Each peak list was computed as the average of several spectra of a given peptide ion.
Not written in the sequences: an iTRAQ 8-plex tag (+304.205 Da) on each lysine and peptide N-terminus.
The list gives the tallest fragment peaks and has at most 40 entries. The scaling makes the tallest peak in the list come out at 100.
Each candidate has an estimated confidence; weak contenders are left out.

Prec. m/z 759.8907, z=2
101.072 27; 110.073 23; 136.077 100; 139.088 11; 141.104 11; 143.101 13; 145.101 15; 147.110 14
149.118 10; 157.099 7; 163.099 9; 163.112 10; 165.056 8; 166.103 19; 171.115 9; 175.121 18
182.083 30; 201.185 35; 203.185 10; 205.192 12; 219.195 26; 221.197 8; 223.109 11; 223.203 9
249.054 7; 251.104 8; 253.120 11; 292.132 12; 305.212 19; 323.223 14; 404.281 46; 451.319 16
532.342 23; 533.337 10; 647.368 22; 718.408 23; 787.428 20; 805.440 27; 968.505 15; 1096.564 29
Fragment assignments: 101.072: imm(Q), 136.077: imm(Y), 171.115: int(VA), 182.083: y1+, 223.109: int(SY-CO), 251.104: int(SY), 253.120: y2+, 292.132: int(YQ), 305.212: tag ion, 404.281: b1+, 532.342: b2+, 533.337: b2+ 13C, 647.368: b3+, 718.408: b4+, 787.428: b5-H2O+, 805.440: b5+, 968.505: b6+, 1096.564: b7+
Candidate sequences: {"VQN[+0.9840]ASYQVAAY": "confident, 99%"}
Theoretical neutral mass: 1517.7669 Da | Share of listed intensity explained: 59% | Residues the ladder does not order: V8-A9

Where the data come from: The specimen is from Escherichia coli. How were the ions fragmented? By HCD.